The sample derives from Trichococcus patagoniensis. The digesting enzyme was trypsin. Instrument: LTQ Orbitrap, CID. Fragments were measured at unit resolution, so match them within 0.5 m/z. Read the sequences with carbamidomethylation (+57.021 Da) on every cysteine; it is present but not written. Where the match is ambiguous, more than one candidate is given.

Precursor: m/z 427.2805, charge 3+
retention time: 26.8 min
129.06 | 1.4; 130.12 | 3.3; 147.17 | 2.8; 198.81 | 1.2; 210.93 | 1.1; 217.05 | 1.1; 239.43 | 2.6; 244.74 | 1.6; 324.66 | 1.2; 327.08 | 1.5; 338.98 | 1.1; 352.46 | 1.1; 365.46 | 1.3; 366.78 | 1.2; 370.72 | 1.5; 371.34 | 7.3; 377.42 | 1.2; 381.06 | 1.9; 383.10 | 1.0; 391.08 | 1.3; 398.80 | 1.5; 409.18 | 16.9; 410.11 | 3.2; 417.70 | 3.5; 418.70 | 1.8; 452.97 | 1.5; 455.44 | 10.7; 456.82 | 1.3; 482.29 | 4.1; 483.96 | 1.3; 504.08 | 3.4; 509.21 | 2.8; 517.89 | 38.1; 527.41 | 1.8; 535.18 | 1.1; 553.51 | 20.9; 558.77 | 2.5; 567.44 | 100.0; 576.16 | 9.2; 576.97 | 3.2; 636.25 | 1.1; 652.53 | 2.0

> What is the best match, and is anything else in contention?
- RVDLIRPLAVK | 0.99

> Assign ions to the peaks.
y1 = 147.17 | y8++ = 455.44 | b3 = 371.34 | b8++ = 482.29 | b9++ = 517.89 | b10++ = 567.44 | y1-NH3 = 130.12 | y9-H2O++ = 504.08 | y10-H2O++ = 553.51